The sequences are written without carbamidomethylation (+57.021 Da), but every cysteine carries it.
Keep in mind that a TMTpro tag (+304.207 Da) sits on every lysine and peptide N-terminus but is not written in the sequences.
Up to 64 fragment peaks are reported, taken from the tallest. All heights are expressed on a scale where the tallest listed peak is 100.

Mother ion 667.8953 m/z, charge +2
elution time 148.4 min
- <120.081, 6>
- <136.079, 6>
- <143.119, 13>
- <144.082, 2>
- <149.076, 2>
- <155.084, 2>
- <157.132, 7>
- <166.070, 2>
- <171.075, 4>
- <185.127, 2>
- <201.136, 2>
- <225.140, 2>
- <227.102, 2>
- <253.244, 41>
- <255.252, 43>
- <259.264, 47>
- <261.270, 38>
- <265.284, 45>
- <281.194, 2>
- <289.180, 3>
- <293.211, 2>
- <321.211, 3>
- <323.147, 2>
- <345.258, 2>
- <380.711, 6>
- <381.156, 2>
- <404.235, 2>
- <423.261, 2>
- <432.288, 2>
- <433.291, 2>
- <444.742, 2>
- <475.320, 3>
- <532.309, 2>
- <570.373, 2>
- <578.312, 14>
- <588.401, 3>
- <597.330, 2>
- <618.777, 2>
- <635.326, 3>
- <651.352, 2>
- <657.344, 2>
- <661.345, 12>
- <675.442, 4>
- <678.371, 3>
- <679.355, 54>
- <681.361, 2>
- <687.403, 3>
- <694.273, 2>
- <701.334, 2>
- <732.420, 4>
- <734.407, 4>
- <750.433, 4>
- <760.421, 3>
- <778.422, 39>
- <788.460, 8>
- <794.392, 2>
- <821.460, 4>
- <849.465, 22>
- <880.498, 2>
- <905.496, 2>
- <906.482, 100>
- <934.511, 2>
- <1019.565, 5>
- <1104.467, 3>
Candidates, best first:
  GTDTVAGIALI, 98%
Modified residues: only the fixed ones
Elemental formula: C53[13C]7H104N12[15N]2O19
Precursor error: -1.3 ppm
Cleavages seen: 6 of 10
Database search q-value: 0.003
Neutral mass: 1333.776 Da
Order not fixed by the main ion series: G1-D3, A9-I11
Fragment annotation: 578.312: b3 | 679.355: b4 | 778.422: b5 | 849.465: b6 | 906.482: b7 | 1019.565: b8 | 661.345: b4-H2O | 760.421: b5-H2O | 750.433: a5 | 821.460: a6 | 157.132: int IA-CO | 185.127: int IA

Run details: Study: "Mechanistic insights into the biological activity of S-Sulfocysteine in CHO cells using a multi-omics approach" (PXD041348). Sample origin: Cricetulus griseus. Conditions of this sample: run type: fraction series; strain: CHO-K1 GS; material: cells; extract: tryptic peptides, high pH reversed-phase fraction; fraction: fraction 2. Peptides were generated by digestion with trypsin. MS/MS acquired on timsTOF Pro.